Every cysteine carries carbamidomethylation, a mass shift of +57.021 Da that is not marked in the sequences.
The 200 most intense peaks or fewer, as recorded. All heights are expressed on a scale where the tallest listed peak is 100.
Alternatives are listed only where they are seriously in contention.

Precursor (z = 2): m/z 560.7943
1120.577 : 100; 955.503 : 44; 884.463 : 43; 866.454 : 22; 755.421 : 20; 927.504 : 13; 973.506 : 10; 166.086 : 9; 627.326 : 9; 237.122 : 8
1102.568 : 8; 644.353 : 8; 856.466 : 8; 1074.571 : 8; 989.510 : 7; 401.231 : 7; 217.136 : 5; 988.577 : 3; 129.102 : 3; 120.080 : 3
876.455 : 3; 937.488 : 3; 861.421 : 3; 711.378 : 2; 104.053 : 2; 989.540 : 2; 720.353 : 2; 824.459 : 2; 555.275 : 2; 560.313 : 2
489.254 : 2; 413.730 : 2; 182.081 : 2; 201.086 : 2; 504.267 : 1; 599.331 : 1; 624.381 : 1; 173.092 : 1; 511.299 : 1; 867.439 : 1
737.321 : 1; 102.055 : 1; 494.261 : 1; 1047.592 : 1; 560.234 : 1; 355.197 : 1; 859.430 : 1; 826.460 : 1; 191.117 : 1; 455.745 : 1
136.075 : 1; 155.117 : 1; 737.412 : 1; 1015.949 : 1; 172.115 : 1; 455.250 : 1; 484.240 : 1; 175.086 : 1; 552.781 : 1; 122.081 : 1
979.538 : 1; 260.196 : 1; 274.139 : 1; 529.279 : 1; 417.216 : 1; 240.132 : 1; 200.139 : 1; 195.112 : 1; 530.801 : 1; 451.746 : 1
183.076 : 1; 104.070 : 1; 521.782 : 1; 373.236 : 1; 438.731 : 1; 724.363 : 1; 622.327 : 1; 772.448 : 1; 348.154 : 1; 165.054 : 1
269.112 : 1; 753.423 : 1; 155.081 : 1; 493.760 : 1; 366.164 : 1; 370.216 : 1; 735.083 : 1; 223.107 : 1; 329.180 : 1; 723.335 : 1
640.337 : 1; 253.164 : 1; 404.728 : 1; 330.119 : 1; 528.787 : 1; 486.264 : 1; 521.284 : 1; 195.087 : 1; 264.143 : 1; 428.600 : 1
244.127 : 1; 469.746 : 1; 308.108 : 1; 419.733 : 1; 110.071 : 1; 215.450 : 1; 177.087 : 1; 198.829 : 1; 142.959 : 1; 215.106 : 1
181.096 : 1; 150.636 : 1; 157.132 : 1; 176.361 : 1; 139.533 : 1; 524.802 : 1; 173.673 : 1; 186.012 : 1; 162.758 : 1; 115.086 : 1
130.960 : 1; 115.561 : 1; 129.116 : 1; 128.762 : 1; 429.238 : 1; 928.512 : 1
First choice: MLRPEKEAF
How sure: 99%
Monoisotopic mass: 1119.5747 Da; Explained intensity: 77%; Bond coverage: 7 of 8; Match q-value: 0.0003; Observed mass: 1119.574 Da; Order not fixed by the main ion series: P4-E5
Peak labels: imm. E at 102.055, imm. M at 104.053, imm. F at 120.080, y1 at 166.086, int EA-CO at 173.092, int EA-H2O at 183.076, int EA at 201.086, a2 at 217.136, y2 at 237.122, int KEA at 329.180, y3-H2O at 348.154, int PEK at 355.197, y3 at 366.164, a3 at 373.236, b3 at 401.231, y7++ at 438.731, int PEKE at 484.240, y8-H2O++ at 486.264, y4 at 494.261, int RPEK at 511.299, int PEKEA at 555.275, a5 at 599.331, b5 at 627.326, y6 at 720.353, b6-H2O at 737.412, b6 at 755.421, a7 at 856.466, y7-NH3 at 859.430, b7-H2O at 866.454, b7-NH3 at 867.439, y7 at 876.455, b7 at 884.463, a8 at 927.504, a8 isotope at 928.512, b8-H2O at 937.488, b8 at 955.503, y8 at 989.540, precursor at 1120.577

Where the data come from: The study looks for mycobacterial peptides presented by HLA molecules on THP-1 macrophages infected with BCG, to find new tuberculosis vaccine antigens. HLA class I (W6/32) peptides were eluted from infected cells under several conditions (live or heat-killed BCG, with or without IFN-gamma plus anti-IL10, harvested at 1 or 7 days). Each sample was split into two HPLC fraction pools. Conditions of this sample: organism: Homo sapiens infected with Mycobacterium bovis BCG; strain: THP-1; material: macrophage-like cells (PMA-differentiated); treatment: infection with BCG-GFP; extract: HLA class I-bound peptides (W6/32 immunoprecipitation); fraction: pooled odd HPLC fractions. Was there a digestion step? No, the peptides were measured without protease treatment. MS used: Orbitrap Fusion Lumos.